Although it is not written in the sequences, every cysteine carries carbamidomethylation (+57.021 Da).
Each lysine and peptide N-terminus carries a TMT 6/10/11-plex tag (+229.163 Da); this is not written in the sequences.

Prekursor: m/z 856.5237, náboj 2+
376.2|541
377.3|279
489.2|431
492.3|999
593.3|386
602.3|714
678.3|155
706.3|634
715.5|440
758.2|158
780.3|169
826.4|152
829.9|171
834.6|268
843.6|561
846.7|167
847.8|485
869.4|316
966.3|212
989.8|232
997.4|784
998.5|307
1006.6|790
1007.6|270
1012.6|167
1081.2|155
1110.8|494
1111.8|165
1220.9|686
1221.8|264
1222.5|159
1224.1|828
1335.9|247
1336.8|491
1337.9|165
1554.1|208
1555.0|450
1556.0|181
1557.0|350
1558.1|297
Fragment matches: {"b(2)": 492.3, "y(6)": 1006.6, "b(6)": 997.4, "y(3)": 602.3, "y(8)": 1220.9, "b(4)": 706.3, "y(5)": 843.6, "y(1)": 376.2, "b(7)": 1110.8, "b(9)": 1336.8, "precursor-H2O²⁺": 847.8, "y(4)": 715.5, "y(2)": 489.2, "b(3)": 593.3, "b(5)": 869.4, "b(6) isotope": 998.5, "y(6) isotope": 1007.6, "y(8) isotope": 1221.8, "y(9)": 1335.9, "y(6)-NH3": 989.8, "b(9) isotope": 1337.9, "b(7) isotope": 1111.8, "a(4)": 678.3, "y(5)-NH3": 826.4}
Rank 1: FDTIYQILLK
Certainty: confident
Mods: only the fixed ones; Precursor mass error: +0.2 ppm; Intensity explained: 72%; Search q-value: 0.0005; Protein: E3 ubiquitin/ISG15 ligase TRIM25 (TRIM25, Q14258); Measured neutral mass: 1711.033 Da

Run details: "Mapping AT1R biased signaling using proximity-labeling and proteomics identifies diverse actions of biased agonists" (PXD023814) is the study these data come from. Organism: Homo sapiens. Sample conditions: material: cells (streptavidin-enriched proximity-labeled proteins); genotype: doxycycline-inducible AT1R-APEX overexpression; extract: biotin-streptavidin enrichment; method: TMT multiplexed labeling, Orbitrap. The digest was prepared with trypsin. Fragmentation: CID. Expect fragment mass errors of up to 0.5 m/z.